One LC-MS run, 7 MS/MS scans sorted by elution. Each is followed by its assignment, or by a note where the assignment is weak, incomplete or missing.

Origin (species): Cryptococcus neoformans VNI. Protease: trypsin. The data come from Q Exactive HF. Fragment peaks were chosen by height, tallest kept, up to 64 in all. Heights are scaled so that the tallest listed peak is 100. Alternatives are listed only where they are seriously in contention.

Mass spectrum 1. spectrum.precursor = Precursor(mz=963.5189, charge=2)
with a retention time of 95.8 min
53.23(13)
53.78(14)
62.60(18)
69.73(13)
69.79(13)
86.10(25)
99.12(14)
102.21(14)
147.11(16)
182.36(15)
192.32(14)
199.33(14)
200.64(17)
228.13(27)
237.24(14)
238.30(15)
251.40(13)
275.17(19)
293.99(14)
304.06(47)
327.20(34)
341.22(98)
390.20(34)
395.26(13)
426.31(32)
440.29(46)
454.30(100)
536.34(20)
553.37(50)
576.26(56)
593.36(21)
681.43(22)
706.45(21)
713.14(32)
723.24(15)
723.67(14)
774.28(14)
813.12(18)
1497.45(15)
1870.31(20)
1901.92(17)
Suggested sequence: LINLVGLAGASNVQGEDQK
How sure: probable
Fragment assignments:
53.23(13) [unknown]
53.78(14) [unknown]
62.60(18) [unknown]
69.73(13) [unknown]
69.79(13) [unknown]
86.10(25) [Imm-L/I]
99.12(14) [unknown]
102.21(14) [unknown]
147.11(16) [y1]
182.36(15) [unknown]
192.32(14) [unknown]
199.33(14) [unknown]
200.64(17) [unknown]
228.13(27) [int(IN)]
237.24(14) [unknown]
238.30(15) [unknown]
251.40(13) [unknown]
275.17(19) [y2]
293.99(14) [unknown]
304.06(47) [unknown]
327.20(34) [int(NLV)]
341.22(98) [b3]
390.20(34) [y3]
395.26(13) [unknown]
426.31(32) [a4]
440.29(46) [int(INLV)]
454.30(100) [b4]
536.34(20) [b5-NH3]
553.37(50) [b5]
576.26(56) [y5]
593.36(21) [b6-NH3]
681.43(22) [unknown]
706.45(21) [b7-NH3]
713.14(32) [unknown]
723.24(15) [unknown]
723.67(14) [unknown]
774.28(14) [unknown]
813.12(18) [unknown]
1497.45(15) [unknown]
1870.31(20) [unknown]
1901.92(17) [unknown]

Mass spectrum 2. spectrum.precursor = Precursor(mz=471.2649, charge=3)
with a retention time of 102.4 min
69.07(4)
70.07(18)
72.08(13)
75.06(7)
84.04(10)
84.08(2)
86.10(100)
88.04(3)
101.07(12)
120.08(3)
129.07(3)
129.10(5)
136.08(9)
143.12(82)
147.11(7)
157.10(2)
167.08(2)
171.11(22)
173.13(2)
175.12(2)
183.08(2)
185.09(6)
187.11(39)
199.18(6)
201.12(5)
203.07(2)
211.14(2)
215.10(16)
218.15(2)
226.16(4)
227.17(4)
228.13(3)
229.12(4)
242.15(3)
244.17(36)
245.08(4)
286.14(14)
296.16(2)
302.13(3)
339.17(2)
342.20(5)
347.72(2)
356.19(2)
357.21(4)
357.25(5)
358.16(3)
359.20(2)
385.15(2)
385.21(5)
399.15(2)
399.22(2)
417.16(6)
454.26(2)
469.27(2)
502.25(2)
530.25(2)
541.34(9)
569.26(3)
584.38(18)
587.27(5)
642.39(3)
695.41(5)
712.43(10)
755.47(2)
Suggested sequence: GIDVSDIQLNLPK
How sure: confident
Fragment assignments:
69.07(4) [unknown]
70.07(18) [Imm-P]
72.08(13) [Imm-V]
75.06(7) [unknown]
84.04(10) [Imm-Q-NH3]
84.08(2) [Imm-K-NH3]
86.10(100) [Imm-L/I]
88.04(3) [Imm-D]
101.07(12) [Imm-Q]
120.08(3) [unknown]
129.07(3) [unknown]
129.10(5) [y1-H2O]
136.08(9) [unknown]
143.12(82) [a2]
147.11(7) [y1]
157.10(2) [unknown]
167.08(2) [unknown]
171.11(22) [b2]
173.13(2) [unknown]
175.12(2) [unknown]
183.08(2) [unknown]
185.09(6) [unknown]
187.11(39) [int(VS)]
199.18(6) [unknown]
201.12(5) [int(ID-CO)]
203.07(2) [int(SD)]
211.14(2) [int(LP)]
215.10(16) [int(DV)]
218.15(2) [unknown]
226.16(4) [y2-H2O]
227.17(4) [unknown]
228.13(3) [int(LN)]
229.12(4) [int(ID)]
242.15(3) [int(IQ)]
244.17(36) [y2]
245.08(4) [unknown]
286.14(14) [b3]
296.16(2) [unknown]
302.13(3) [int(DVS)]
339.17(2) [unknown]
342.20(5) [unknown]
347.72(2) [unknown]
356.19(2) [int(QLN)]
357.21(4) [a4]
357.25(5) [y3]
358.16(3) [unknown]
359.20(2) [unknown]
385.15(2) [unknown]
385.21(5) [b4]
399.15(2) [unknown]
399.22(2) [unknown]
417.16(6) [int(DVSD)]
454.26(2) [y4-NH3]
469.27(2) [int(IQLN)]
502.25(2) [unknown]
530.25(2) [unknown]
541.34(9) [unknown]
569.26(3) [b6-H2O]
584.38(18) [y5]
587.27(5) [b6]
642.39(3) [unknown]
695.41(5) [y6-NH3]
712.43(10) [y6]
755.47(2) [unknown]

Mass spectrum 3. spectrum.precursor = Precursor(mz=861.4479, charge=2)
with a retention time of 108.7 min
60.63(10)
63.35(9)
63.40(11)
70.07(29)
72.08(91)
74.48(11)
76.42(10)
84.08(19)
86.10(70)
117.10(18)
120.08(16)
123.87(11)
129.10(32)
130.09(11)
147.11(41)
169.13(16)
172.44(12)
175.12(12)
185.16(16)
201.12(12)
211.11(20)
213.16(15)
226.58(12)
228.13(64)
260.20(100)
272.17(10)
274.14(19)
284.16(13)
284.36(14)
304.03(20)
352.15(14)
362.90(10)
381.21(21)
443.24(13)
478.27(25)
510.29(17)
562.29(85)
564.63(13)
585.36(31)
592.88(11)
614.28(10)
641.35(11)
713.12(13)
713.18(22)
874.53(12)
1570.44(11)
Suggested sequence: VQGWDFEKFPIDLK
How sure: probable
Fragment assignments:
60.63(10) [unknown]
63.35(9) [unknown]
63.40(11) [unknown]
70.07(29) [Imm-P]
72.08(91) [Imm-V]
74.48(11) [unknown]
76.42(10) [unknown]
84.08(19) [Imm-K-NH3]
86.10(70) [Imm-L/I]
117.10(18) [unknown]
120.08(16) [Imm-F]
123.87(11) [unknown]
129.10(32) [y1-H2O]
130.09(11) [y1-NH3]
147.11(41) [y1]
169.13(16) [unknown]
172.44(12) [unknown]
175.12(12) [unknown]
185.16(16) [unknown]
201.12(12) [unknown]
211.11(20) [b2-NH3]
213.16(15) [unknown]
226.58(12) [unknown]
228.13(64) [b2]
260.20(100) [y2]
272.17(10) [unknown]
274.14(19) [unknown]
284.16(13) [unknown]
284.36(14) [unknown]
304.03(20) [unknown]
352.15(14) [unknown]
362.90(10) [unknown]
381.21(21) [unknown]
443.24(13) [unknown]
478.27(25) [unknown]
510.29(17) [unknown]
562.29(85) [unknown]
564.63(13) [unknown]
585.36(31) [y5]
592.88(11) [unknown]
614.28(10) [unknown]
641.35(11) [unknown]
713.12(13) [unknown]
713.18(22) [unknown]
874.53(12) [unknown]
1570.44(11) [unknown]

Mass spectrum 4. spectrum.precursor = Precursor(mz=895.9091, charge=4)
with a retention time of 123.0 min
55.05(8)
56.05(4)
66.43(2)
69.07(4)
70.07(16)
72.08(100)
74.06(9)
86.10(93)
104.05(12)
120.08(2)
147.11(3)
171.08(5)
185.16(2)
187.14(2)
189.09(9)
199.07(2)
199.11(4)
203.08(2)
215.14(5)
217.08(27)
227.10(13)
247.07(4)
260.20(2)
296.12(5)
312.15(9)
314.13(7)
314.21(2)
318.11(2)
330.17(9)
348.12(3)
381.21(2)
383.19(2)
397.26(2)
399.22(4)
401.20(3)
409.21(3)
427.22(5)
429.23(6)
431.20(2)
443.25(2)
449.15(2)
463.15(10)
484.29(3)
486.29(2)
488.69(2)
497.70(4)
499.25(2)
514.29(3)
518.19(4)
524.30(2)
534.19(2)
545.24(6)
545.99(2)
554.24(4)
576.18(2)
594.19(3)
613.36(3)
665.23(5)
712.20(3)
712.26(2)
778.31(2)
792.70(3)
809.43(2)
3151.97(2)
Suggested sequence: TDMDMALDTIVPESLPWEHTDEGPDDSVSHLK
How sure: probable
Fragment assignments:
55.05(8) [unknown]
56.05(4) [unknown]
66.43(2) [unknown]
69.07(4) [unknown]
70.07(16) [Imm-P]
72.08(100) [Imm-V]
74.06(9) [y1++]
86.10(93) [Imm-L/I]
104.05(12) [Imm-M]
120.08(2) [unknown]
147.11(3) [y1]
171.08(5) [unknown]
185.16(2) [unknown]
187.14(2) [int(TI-CO)]
189.09(9) [a2]
199.07(2) [b2-H2O]
199.11(4) [int(PE-CO)]
203.08(2) [int(MA)]
215.14(5) [int(TI)]
217.08(27) [b2]
227.10(13) [int(PE)]
247.07(4) [int(DM)]
260.20(2) [y2]
296.12(5) [int(PES-H2O)]
312.15(9) [int(LDT-H2O)]
314.13(7) [int(PES)]
314.21(2) [int(TIV)]
318.11(2) [int(DMA)]
330.17(9) [int(LDT)]
348.12(3) [b3]
381.21(2) [unknown]
383.19(2) [unknown]
397.26(2) [y3]
399.22(4) [unknown]
401.20(3) [int(ALDT)]
409.21(3) [unknown]
427.22(5) [int(PESL)]
429.23(6) [int(DTIV)]
431.20(2) [int(DMAL)]
443.25(2) [int(LDTI)]
449.15(2) [int(MDMA)]
463.15(10) [b4]
484.29(3) [y4]
486.29(2) [unknown]
488.69(2) [unknown]
497.70(4) [unknown]
499.25(2) [y9++]
514.29(3) [unknown]
518.19(4) [unknown]
524.30(2) [unknown]
534.19(2) [unknown]
545.24(6) [unknown]
545.99(2) [unknown]
554.24(4) [unknown]
576.18(2) [b5-H2O]
594.19(3) [b5]
613.36(3) [unknown]
665.23(5) [b6]
712.20(3) [unknown]
712.26(2) [unknown]
778.31(2) [b7]
792.70(3) [unknown]
809.43(2) [unknown]
3151.97(2) [unknown]

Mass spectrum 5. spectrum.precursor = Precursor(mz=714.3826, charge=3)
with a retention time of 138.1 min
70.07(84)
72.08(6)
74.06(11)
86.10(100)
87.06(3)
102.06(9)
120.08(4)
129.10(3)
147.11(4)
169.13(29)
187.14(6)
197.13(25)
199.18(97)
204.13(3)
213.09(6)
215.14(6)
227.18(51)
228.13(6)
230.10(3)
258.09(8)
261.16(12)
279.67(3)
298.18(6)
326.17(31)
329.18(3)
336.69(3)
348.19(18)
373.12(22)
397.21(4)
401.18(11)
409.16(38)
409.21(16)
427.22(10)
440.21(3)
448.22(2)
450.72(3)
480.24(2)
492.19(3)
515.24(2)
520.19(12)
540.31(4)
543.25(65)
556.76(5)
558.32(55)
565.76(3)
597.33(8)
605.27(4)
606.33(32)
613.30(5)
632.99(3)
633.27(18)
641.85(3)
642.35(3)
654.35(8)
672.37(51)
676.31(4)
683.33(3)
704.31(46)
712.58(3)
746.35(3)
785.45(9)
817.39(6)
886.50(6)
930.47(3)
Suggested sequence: LIPC[+57.0215]DFLAPVETLNPISGGK
How sure: confident
Fragment assignments:
70.07(84) [Imm-P]
72.08(6) [Imm-V]
74.06(11) [y1++]
86.10(100) [Imm-L/I]
87.06(3) [Imm-N]
102.06(9) [Imm-E]
120.08(4) [Imm-F]
129.10(3) [y1-H2O]
147.11(4) [y1]
169.13(29) [int(PV-CO)]
187.14(6) [int(TL-CO)]
197.13(25) [int(PV)]
199.18(97) [a2]
204.13(3) [y2]
213.09(6) [unknown]
215.14(6) [int(TL)]
227.18(51) [b2]
228.13(6) [int(LN)]
230.10(3) [int(PC[+57.0215]-CO)]
258.09(8) [int(PC[+57.0215])]
261.16(12) [y3]
279.67(3) [y6++]
298.18(6) [int(PIS)]
326.17(31) [int(PVE)]
329.18(3) [int(TLN)]
336.69(3) [y7++]
348.19(18) [y4]
373.12(22) [int(PC[+57.0215]D)]
397.21(4) [int(APVE)]
401.18(11) [unknown]
409.16(38) [unknown]
409.21(16) [unknown]
427.22(10) [int(PVET)]
440.21(3) [unknown]
448.22(2) [unknown]
450.72(3) [unknown]
480.24(2) [unknown]
492.19(3) [unknown]
515.24(2) [unknown]
520.19(12) [int(PC[+57.0215]DF)]
540.31(4) [int(PVETL)]
543.25(65) [unknown]
556.76(5) [unknown]
558.32(55) [y6]
565.76(3) [unknown]
597.33(8) [y12-H2O++]
605.27(4) [unknown]
606.33(32) [y12++]
613.30(5) [unknown]
632.99(3) [unknown]
633.27(18) [int(PC[+57.0215]DFL)]
641.85(3) [y13++]
642.35(3) [y13++ isotope]
654.35(8) [int(PVETLN)]
672.37(51) [y7]
676.31(4) [unknown]
683.33(3) [unknown]
704.31(46) [int(PC[+57.0215]DFLA)]
712.58(3) [unknown]
746.35(3) [b6]
785.45(9) [y8]
817.39(6) [unknown]
886.50(6) [y9]
930.47(3) [b8]

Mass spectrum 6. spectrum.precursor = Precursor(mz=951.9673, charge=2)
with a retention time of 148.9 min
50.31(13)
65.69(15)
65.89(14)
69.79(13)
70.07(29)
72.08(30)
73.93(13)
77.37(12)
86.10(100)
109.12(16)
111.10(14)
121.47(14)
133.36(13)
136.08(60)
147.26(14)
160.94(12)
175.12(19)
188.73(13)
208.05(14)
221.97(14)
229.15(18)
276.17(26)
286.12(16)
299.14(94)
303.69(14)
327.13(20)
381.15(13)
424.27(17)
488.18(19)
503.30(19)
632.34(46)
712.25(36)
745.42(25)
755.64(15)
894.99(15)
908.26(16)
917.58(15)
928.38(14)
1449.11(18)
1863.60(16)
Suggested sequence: YYGGNEFIDVIENLTR
How sure: probable
Fragment assignments:
50.31(13) [unknown]
65.69(15) [unknown]
65.89(14) [unknown]
69.79(13) [unknown]
70.07(29) [unknown]
72.08(30) [Imm-V]
73.93(13) [unknown]
77.37(12) [unknown]
86.10(100) [Imm-L/I]
109.12(16) [unknown]
111.10(14) [unknown]
121.47(14) [unknown]
133.36(13) [unknown]
136.08(60) [Imm-Y]
147.26(14) [unknown]
160.94(12) [unknown]
175.12(19) [y1]
188.73(13) [unknown]
208.05(14) [unknown]
221.97(14) [unknown]
229.15(18) [unknown]
276.17(26) [y2]
286.12(16) [unknown]
299.14(94) [a2]
303.69(14) [unknown]
327.13(20) [b2]
381.15(13) [unknown]
424.27(17) [unknown]
488.18(19) [unknown]
503.30(19) [y4]
632.34(46) [y5]
712.25(36) [unknown]
745.42(25) [y6]
755.64(15) [unknown]
894.99(15) [unknown]
908.26(16) [unknown]
917.58(15) [unknown]
928.38(14) [unknown]
1449.11(18) [unknown]
1863.60(16) [unknown]

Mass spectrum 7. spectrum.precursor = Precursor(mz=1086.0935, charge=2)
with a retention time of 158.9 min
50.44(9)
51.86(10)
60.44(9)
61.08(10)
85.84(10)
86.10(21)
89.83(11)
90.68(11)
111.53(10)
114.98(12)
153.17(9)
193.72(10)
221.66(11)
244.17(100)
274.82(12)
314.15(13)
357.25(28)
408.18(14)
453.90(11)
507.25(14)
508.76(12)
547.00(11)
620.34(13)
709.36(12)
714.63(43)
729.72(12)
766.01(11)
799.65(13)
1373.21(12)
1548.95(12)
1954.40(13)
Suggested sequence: RVANC[+57.0215]FFLAISILQFFPK
How sure: possible
Fragment assignments:
50.44(9) [unknown]
51.86(10) [unknown]
60.44(9) [unknown]
61.08(10) [unknown]
85.84(10) [unknown]
86.10(21) [Imm-L/I]
89.83(11) [unknown]
90.68(11) [unknown]
111.53(10) [unknown]
114.98(12) [unknown]
153.17(9) [unknown]
193.72(10) [unknown]
221.66(11) [unknown]
244.17(100) [y2]
274.82(12) [unknown]
314.15(13) [unknown]
357.25(28) [unknown]
408.18(14) [unknown]
453.90(11) [unknown]
507.25(14) [unknown]
508.76(12) [unknown]
547.00(11) [unknown]
620.34(13) [unknown]
709.36(12) [unknown]
714.63(43) [unknown]
729.72(12) [unknown]
766.01(11) [unknown]
799.65(13) [unknown]
1373.21(12) [unknown]
1548.95(12) [unknown]
1954.40(13) [unknown]